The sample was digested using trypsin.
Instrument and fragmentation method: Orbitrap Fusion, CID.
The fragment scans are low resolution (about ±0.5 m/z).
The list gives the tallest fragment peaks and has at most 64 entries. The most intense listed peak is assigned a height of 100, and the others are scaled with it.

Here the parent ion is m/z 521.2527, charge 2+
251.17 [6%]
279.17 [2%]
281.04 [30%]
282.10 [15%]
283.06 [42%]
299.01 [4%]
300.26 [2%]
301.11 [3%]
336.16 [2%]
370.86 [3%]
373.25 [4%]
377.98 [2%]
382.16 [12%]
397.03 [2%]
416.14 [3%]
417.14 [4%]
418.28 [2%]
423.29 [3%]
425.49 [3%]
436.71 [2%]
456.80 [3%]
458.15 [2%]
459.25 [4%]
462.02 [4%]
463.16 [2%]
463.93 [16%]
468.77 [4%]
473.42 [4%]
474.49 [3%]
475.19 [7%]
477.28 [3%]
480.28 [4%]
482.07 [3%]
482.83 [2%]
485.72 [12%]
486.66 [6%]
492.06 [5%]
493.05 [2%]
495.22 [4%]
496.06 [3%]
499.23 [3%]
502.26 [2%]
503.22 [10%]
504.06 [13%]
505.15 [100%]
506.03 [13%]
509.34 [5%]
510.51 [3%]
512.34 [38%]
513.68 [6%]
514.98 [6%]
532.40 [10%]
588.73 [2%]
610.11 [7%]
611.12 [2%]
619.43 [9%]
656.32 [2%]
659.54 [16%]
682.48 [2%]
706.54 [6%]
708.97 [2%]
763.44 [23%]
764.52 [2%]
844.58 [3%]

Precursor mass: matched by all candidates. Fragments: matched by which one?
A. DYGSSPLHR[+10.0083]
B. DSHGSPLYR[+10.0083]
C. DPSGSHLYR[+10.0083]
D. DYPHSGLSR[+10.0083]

Candidate A: DYGSSPLHR[+10.0083].

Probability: 0.99
Marked peaks: 251.17 = a2 | 279.17 = b2 | 336.16 = b3 | 382.16 = y7^2+ | 423.29 = b4 | 463.93 = y8^2+ | 512.34 = precursor-H2O^2+ | 532.40 = y4 | 619.43 = y5 | 706.54 = y6 | 763.44 = y7 | 764.52 = y7 M+1